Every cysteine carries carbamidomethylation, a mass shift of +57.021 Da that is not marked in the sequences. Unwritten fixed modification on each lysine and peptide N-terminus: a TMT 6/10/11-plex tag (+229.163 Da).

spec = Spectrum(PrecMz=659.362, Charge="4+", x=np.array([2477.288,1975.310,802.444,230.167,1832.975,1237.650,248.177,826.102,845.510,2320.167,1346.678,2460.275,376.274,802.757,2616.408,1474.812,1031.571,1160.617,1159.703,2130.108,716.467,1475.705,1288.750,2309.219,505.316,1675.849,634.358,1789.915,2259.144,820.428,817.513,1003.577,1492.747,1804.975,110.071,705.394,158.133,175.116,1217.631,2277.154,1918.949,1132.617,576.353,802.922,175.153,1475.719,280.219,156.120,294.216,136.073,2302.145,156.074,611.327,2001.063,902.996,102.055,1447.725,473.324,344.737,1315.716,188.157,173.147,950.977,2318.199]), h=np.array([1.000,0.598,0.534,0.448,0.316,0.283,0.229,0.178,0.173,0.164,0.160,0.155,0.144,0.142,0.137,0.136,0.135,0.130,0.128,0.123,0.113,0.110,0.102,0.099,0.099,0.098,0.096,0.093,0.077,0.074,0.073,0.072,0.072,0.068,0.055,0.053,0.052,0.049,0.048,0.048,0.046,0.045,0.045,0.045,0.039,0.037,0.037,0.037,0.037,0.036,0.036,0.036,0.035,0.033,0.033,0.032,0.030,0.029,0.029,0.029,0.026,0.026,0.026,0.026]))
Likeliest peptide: KEEGEEGEEKPAEEK (confidence 99%)
Chemical formula: C102[13C]16H192N22[15N]4O40
Monoisotopic mass: 2633.4207 Da
Matched intensity: 47%
Bonds covered: 13 of 14
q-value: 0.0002
Organism: Nematostella vectensis
Precursor neutral mass: 2633.419 Da
Order taken from the database: G4-E5
Fragment annotation: 376.274: y(1), 505.316: y(2), 634.358: y(3), 705.394: y(4), 802.444: y(5), 1159.703: y(6), 1288.750: y(7), 1474.812: y(9), 1789.915: y(12), 1918.949: y(13), 294.216: b(1) 2+, 716.467: b(2), 845.510: b(3), 1031.571: b(5), 1160.617: b(6), 1217.631: b(7), 1346.678: b(8), 1475.719: b(9), 1832.975: b(10), 2001.063: b(12), 2130.108: b(13), 2259.144: b(14), 950.977: y(13)-H2O 2+, 817.513: a(3), 1003.577: a(5), 1132.617: a(6), 1447.725: a(9), 1804.975: a(10), 102.055: imm(E), 230.167: intact tag

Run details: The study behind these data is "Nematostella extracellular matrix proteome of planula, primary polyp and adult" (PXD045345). Sampled organism(s): Nematostella vectensis. Conditions of this sample: material: decellularized mesoglea (extracellular matrix). Peptides were produced with trypsin as the protease. The instrument was Q Exactive.